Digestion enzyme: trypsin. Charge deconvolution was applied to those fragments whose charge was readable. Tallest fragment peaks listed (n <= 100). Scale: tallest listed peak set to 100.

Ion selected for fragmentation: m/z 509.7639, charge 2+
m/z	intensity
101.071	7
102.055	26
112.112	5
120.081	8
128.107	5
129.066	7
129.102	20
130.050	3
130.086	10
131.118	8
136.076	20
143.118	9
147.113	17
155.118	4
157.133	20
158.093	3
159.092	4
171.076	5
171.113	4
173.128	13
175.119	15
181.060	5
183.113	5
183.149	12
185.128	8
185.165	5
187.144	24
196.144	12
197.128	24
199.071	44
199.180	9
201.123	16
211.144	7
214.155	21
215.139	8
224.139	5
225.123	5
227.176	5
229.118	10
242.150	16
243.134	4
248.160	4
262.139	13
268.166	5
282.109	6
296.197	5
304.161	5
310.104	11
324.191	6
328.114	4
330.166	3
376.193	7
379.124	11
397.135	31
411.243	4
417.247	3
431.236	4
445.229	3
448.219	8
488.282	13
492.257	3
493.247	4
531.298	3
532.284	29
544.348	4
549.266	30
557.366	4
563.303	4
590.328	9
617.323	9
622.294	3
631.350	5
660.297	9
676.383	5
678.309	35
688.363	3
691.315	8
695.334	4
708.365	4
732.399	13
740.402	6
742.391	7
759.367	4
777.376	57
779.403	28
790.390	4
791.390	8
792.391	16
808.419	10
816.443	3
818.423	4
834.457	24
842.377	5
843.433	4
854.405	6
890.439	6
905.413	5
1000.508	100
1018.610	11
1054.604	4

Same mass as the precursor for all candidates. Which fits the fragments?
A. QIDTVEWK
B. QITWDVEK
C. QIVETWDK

C: QIVETWDK. Per candidate, the matched b and y ions number 3 for A, 3 for B and 7 for C.

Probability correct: 99%
Peak assignments: y6 = 777.376, y5 = 678.309, y4 = 549.266, E immonium = 102.055, a2 = 214.155, y1-H2O = 129.102, y1 = 147.113, b2 = 242.150, y2 = 262.139, y1-NH3 = 130.086, y5-H2O = 660.297, y3 = 448.219, a1 = 101.071, b7-H2O = 854.405, b3-NH3 = 324.191, b2-H2O = 224.139, b2-NH3 = 225.123, W immonium = 159.092, y6-H2O = 759.367, internal VET = 330.166